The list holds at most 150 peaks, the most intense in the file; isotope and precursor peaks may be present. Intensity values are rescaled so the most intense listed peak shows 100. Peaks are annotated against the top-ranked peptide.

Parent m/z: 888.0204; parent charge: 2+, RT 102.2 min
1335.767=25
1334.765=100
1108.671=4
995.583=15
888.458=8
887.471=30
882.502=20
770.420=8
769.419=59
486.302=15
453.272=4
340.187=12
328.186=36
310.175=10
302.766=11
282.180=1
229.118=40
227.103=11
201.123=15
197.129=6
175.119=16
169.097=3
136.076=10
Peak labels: 175.119 = y1, 486.302 = y4, 769.419 = y7, 882.502 = y8, 995.583 = y9, 1108.671 = y10, 1334.765 = y12, 229.118 = b2, 328.186 = b3, 310.175 = b3-H2O, 201.123 = a2, 169.097 = internal-PA, 227.103 = internal-PE, 282.180 = internal-LPA, 340.187 = internal-LPE, 453.272 = internal-LPEL, 770.420 = y7 M+1, 1335.767 = y12 M+1
Candidate: EVVLPELLLPADLTPR
Estimated probability: 99%
Modified residues: none; Precursor error: +1.2 ppm; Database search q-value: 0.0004; Precursor neutral mass: 1774.026 Da; Stretches of unproven order: E1-V2, P5-E6, P10-D12, L13-P15

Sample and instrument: Sample details: organism: Homo sapiens (ancient); material: dental calculus; extract: demineralized, SP3 protein extraction. Digestion of the proteins employed trypsin. What were the spectra measured on? Q Exactive.